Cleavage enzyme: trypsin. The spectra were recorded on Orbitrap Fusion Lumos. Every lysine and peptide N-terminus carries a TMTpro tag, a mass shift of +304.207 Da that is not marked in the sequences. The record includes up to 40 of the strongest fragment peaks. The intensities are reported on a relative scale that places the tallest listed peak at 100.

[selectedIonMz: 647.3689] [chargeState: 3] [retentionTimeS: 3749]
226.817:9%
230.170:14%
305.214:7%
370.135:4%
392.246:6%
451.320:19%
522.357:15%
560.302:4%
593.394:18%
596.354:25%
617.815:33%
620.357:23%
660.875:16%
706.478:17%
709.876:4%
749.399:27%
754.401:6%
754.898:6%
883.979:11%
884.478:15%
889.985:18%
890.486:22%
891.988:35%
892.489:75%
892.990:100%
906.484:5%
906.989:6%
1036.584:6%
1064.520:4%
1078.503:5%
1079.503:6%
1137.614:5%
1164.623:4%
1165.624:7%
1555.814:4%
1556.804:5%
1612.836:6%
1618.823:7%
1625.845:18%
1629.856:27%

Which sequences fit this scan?
SLDEVRDDIAAK, probability 0.99

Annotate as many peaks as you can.
305.214 = intact tag | 392.246 = b1 | 451.320 = y1 | 522.357 = y2 | 560.302 = b7++ | 593.394 = y3 | 596.354 = y8++ | 617.815 = b8++ | 620.357 = b3 | 660.875 = y9++ | 706.478 = y4 | 709.876 = b10++ | 749.399 = b4

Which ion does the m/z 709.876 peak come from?
The peak at m/z 709.876 is assigned to b10++, which represents the first 10 residues (SLDEVRDDIA), charge 2+.

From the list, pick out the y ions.
y1, y2, y3, y4, y8 and y9.

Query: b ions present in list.
b1, b3, b4, b7, b8 and b10.